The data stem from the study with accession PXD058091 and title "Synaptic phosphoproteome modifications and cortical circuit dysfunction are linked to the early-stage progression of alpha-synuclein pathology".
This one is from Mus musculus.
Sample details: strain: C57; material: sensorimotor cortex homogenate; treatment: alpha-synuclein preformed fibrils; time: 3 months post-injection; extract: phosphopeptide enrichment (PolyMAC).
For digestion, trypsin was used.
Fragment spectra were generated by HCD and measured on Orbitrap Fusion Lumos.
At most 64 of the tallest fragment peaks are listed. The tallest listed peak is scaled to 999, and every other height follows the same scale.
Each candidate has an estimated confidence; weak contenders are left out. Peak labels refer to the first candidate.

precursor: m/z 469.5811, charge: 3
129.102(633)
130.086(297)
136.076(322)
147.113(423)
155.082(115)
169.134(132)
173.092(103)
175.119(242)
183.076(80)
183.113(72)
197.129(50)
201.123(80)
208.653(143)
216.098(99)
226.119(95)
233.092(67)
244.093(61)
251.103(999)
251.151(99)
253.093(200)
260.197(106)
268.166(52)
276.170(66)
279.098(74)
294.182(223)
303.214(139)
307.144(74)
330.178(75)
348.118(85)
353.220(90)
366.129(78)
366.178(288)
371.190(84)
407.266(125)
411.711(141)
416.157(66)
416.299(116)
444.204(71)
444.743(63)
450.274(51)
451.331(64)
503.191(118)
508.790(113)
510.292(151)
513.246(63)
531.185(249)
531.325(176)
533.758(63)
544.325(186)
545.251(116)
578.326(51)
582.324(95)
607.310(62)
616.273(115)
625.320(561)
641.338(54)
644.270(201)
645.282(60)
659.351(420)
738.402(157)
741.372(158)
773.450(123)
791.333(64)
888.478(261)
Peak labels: 175.119 = y1, 303.214 = y2, 416.299 = y3, 208.653 = y3 2+, 531.325 = y4, 773.450 = y6, 888.478 = y7, 444.743 = y7 2+, 508.790 = y8 2+, 582.324 = y9 2+, 244.093 = b2, 616.273 = b5-H2O, 216.098 = a2
Match: NEFKDLEDIKR
Match confidence: high
Molecular formula: C61H99N17O21; Calculated monoisotopic mass: 1405.7201 Da; Error: +0.9 ppm; Intensity explained: 17%; Source protein: Gap junction beta-6 protein (Gjb6, P70689); Protein positions: 113-123; Taxon: Mus musculus; Residues whose order the peaks leave open: N1-E2, L6-E7
Probable second peptide in the scan: DYDHLFK, charge 2, m/z 469.23; its peaks: 147.113 = y1, 279.098 = b2, 294.182 = y2, 407.266 = y3, 531.185 = b4, 544.325 = y4, 644.270 = b5, 659.351 = y5, 791.333 = b6